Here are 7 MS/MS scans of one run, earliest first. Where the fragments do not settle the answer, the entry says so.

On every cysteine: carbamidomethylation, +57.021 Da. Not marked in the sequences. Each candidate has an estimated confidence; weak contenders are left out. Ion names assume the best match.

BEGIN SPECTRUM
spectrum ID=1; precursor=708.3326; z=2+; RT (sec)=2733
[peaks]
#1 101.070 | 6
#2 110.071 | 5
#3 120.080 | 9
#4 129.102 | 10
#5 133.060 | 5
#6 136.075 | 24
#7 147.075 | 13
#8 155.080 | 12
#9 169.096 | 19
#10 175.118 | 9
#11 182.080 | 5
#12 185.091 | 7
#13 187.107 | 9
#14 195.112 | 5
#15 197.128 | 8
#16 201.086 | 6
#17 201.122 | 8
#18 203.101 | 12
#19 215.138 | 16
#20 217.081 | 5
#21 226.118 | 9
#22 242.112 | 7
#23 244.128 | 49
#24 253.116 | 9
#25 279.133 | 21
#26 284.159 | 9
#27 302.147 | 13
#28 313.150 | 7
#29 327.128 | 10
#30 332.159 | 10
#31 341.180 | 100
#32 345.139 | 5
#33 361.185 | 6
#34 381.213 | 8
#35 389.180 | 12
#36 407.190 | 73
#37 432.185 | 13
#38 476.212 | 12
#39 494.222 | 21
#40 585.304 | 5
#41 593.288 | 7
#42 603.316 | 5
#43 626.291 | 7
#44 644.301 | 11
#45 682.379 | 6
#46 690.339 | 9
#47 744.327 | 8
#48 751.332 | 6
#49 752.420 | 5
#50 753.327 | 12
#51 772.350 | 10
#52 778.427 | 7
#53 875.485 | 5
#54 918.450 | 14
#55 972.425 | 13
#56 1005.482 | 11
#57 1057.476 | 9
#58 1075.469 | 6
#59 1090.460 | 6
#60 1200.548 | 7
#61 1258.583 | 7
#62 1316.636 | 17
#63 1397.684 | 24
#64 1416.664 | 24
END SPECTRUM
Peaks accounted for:
ion	m/z
y1 +Q	147.075
y2 +P	244.128
y3 +P	341.180
b2 +PA	169.096
b3 +Y	332.159
b7	644.301
b11	1075.469
y2-H2O	226.118
b7-H2O	626.291
b11-H2O	1057.476
internal-GSP	242.112
internal-PAGS	313.150
internal-YPAG	389.180
internal-PGYN	432.185
Imm-Q	101.070
Imm-Y	136.075
Match: PAYPAGSPGYNPPQ
Probability: 90%

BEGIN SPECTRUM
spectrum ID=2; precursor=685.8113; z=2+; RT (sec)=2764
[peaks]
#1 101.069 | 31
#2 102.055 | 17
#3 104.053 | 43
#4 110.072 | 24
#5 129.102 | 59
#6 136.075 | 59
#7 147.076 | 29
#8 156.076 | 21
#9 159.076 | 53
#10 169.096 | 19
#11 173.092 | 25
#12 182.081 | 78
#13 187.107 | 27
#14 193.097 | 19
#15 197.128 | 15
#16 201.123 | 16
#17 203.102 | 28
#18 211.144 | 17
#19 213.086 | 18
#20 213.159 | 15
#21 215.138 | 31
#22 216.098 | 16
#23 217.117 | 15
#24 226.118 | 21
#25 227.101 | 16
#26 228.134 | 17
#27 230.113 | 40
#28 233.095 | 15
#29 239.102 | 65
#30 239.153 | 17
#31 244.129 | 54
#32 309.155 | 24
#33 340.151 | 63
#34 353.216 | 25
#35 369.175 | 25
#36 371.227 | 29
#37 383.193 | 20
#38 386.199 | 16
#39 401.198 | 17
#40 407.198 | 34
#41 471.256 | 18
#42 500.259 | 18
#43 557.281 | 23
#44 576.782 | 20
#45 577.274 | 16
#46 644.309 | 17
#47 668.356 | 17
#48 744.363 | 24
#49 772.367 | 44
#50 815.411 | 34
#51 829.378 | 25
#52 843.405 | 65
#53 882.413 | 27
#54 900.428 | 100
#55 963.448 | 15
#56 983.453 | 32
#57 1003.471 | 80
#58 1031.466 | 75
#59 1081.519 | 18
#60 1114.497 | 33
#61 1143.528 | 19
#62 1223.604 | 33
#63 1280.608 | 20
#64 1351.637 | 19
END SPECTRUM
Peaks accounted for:
ion	m/z
y1 +Y	182.081
y2 +G	239.102
y3 +T	340.151
b2 +GT	159.076
b6	557.281
b7 +S	644.309
b8 +Q	772.367
b9 +A	843.405
b10 +G	900.428
b11 +M	1031.466
b10-H2O	882.413
b12-H2O	1114.497
a9	815.411
a11	1003.471
internal-GAS	216.098
Imm-Q	101.069
Imm-M	104.053
Imm-Y	136.075
Match: GTNRGASQAGMTGY
Probability: 99%

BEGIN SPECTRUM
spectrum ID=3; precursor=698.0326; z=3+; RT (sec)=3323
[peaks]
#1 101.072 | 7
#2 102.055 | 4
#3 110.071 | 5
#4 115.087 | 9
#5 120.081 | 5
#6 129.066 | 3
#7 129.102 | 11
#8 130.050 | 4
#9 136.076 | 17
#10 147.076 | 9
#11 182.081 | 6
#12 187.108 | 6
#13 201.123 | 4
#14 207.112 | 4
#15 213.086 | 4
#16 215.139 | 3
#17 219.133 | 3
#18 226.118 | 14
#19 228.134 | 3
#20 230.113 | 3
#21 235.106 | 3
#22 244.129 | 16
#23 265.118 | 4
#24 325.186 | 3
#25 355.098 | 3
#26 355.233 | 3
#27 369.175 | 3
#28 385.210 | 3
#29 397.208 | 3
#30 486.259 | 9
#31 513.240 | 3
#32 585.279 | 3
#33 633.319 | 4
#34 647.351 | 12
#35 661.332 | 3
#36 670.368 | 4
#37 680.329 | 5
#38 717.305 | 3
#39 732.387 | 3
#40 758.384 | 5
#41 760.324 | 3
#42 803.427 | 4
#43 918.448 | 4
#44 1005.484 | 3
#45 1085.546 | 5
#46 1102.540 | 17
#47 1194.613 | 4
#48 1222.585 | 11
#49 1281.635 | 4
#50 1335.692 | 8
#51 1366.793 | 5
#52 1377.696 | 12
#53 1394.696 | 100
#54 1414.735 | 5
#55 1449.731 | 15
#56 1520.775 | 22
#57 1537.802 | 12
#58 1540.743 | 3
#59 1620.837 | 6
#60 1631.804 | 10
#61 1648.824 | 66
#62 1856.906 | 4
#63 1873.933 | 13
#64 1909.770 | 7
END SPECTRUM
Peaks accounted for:
ion	m/z
y2 +VT	219.133
b2 +YA	235.106
b7	732.387
b10 +PQQ	1085.546
b11 +H	1222.585
b12 +L	1335.692
b13 +N	1449.731
b14 +A	1520.775
b15 +Q	1648.824
b17 +PQ	1873.933
y1-H2O	102.055
y2-H2O	201.123
b15-NH3	1631.804
b17-NH3	1856.906
a2	207.112
a11	1194.613
a15	1620.837
internal-AGV	228.134
internal-PQV	325.186
Imm-Q	101.072
Imm-H	110.071
Imm-Y	136.076
Match: YAAGVRNPQQHLNAQPQVT
Probability: 90%

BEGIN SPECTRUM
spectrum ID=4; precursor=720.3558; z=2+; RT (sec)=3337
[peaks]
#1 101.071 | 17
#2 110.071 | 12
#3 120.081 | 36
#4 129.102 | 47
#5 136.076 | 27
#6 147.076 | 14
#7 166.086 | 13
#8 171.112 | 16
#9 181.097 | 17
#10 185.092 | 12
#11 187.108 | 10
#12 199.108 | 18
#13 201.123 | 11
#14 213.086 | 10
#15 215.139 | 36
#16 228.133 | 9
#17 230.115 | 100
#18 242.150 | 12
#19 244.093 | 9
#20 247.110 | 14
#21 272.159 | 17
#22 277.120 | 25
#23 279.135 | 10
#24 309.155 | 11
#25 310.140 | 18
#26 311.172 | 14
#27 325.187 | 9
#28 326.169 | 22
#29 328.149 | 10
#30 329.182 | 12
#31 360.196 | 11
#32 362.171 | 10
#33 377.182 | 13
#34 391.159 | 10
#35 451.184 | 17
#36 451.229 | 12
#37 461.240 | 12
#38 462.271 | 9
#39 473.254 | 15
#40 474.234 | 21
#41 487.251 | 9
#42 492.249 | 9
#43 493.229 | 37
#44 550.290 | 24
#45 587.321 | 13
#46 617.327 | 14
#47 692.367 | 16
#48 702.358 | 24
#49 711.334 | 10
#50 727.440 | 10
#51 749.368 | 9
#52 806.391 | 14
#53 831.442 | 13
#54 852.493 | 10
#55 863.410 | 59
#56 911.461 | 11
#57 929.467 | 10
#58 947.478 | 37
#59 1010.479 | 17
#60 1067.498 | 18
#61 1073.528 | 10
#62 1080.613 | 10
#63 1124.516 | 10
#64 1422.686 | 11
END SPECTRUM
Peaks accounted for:
ion	m/z
y1 +F	166.086
y4 +PTE	493.229
b7	617.327
b10 +TTQ	947.478
y2-H2O	277.120
b2-NH3	199.108
b10-H2O	929.467
Imm-Q	101.071
Imm-F	120.081
Match: KSSGASVTTQPTEF
Probability: 60%

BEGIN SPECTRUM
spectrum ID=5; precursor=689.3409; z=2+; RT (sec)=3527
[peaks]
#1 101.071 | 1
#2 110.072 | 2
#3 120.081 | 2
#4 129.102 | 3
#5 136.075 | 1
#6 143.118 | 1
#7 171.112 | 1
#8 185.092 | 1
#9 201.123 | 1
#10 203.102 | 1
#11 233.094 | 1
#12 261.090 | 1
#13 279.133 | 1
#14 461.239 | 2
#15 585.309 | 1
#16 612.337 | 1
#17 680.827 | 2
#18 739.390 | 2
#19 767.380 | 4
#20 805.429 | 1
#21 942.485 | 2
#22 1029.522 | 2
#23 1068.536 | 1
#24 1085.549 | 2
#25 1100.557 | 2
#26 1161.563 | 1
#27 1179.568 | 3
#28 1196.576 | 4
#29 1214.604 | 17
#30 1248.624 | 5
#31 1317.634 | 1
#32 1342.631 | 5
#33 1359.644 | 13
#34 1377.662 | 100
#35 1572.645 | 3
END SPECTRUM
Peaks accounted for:
ion	m/z
y10	1248.624
b2 +EM	261.090
b9	1068.536
b10 +Q	1196.576
y6-NH3	805.429
y7-NH3	942.485
y8-NH3	1029.522
y9-NH3	1100.557
b10-NH3	1179.568
a2	233.094
parent-NH3++	680.827
parent	1377.662
Imm-Q	101.071
Imm-H	110.072
Imm-Y	136.075
Match: EMASHLRRSQY
Probability: 90%

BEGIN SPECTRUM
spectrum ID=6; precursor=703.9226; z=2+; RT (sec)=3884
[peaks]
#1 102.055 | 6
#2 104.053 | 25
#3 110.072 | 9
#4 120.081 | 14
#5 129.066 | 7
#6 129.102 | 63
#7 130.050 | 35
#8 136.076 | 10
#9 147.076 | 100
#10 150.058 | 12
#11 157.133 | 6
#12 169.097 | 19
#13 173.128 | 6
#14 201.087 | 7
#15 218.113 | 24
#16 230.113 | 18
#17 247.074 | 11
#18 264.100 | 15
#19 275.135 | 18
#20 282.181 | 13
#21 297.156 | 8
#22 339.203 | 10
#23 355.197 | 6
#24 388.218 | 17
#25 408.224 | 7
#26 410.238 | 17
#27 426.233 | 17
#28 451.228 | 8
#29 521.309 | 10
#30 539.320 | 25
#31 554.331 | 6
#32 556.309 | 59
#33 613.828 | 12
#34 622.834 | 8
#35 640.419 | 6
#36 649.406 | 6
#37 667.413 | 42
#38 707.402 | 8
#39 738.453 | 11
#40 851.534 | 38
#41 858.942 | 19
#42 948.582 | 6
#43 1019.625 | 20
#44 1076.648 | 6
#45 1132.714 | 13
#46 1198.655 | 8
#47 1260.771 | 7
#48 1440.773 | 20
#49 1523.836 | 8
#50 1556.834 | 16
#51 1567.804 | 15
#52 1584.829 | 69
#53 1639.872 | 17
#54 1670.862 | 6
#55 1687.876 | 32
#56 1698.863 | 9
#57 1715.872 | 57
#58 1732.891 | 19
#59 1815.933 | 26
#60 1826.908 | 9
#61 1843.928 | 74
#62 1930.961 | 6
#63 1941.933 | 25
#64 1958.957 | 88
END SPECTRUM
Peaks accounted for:
ion	m/z
y1 +Q	147.076
y2 +A	218.113
y3 +G	275.135
y4 +I	388.218
y6 +PA	556.309
b7	667.413
b8 +A	738.453
b9 +I	851.534
b10 +P	948.582
b11 +A	1019.625
b12 +I	1132.714
b14 +GA	1260.771
y1-H2O	129.066
y1-NH3	130.050
y2-NH3	201.087
b7-H2O	649.406
a2	157.133
internal-AIP	282.181
internal-PAIG	339.203
internal-PGTV	355.197
internal-PAIGA	410.238
internal-PGTVA	426.233
internal-PGTVAI	539.320
Match: AIKPGTVAIPAIGAQ
Probability: 98%

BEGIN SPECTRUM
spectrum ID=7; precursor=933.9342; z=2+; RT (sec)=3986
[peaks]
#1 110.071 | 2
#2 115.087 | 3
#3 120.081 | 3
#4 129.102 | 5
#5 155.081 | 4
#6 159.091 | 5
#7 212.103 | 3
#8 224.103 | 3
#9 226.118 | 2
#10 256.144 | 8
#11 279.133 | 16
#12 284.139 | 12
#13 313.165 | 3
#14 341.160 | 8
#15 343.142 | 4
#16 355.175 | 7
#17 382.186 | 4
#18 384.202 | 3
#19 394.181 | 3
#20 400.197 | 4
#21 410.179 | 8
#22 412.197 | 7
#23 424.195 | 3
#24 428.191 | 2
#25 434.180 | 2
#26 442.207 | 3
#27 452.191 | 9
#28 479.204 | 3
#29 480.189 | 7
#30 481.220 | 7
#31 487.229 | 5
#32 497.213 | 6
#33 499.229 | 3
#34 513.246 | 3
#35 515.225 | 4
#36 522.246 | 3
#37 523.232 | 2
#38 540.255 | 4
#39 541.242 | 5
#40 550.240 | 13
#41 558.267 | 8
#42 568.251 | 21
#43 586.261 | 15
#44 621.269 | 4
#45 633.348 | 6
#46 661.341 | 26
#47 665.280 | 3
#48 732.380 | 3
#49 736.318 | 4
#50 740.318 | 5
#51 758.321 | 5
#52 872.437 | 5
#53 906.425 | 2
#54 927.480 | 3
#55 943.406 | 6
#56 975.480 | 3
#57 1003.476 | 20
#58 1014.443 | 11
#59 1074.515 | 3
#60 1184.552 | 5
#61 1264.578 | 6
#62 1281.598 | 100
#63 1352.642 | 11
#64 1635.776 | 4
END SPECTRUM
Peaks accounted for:
ion	m/z
y2 +PY	279.133
y3 +M	410.179
y5 +PN	621.269
y6 +H	758.321
y8 +GQ	943.406
y9 +A	1014.443
y11 +GI	1184.552
y12 +P	1281.598
y13 +A	1352.642
y15 +PW	1635.776
b5	515.225
b6 +A	586.261
y12-NH3	1264.578
b5-H2O	497.213
b6-H2O	568.251
a5	487.229
a6	558.267
internal-GP	155.081
internal-PN	212.103
internal-APG	226.118
internal-PW-CO	256.144
internal-PW	284.139
internal-GPW	341.160
internal-PNM	343.142
internal-PWA	355.175
internal-AGQH	394.181
internal-GPWA	412.197
internal-SGPW	428.191
Imm-H	110.071
Imm-W	159.091
Match: SSGPWAPGIAGQHPNMPY
Probability: 99%

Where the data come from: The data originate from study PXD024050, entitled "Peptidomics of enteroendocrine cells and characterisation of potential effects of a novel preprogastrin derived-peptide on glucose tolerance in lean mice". The biological material was derived from Mus musculus. Peptidomics of mouse enteroendocrine cells (FACS-purified NeuroD1/YFP-positive cells), gastrointestinal tissue and primary intestinal culture supernatants to identify novel gut-derived peptides. Designs include regional comparison along the gut, basal versus forskolin/IBMX/glucose-stimulated secretion, and lean versus high fat diet-fed mice. Selected candidate peptides were then tested in vivo for effects on glucose tolerance. FACS-sorted cells or tissue homogenised in 6 M guanidine HCl, 80% acetonitrile precipitation, HLB µElution SPE, reduction and alkylation; nano-flow LC-MS/MS on Q Exactive Plus, data-dependent acquisition, PEAKS identification. Which protease was used? None; the peptides were measured undigested.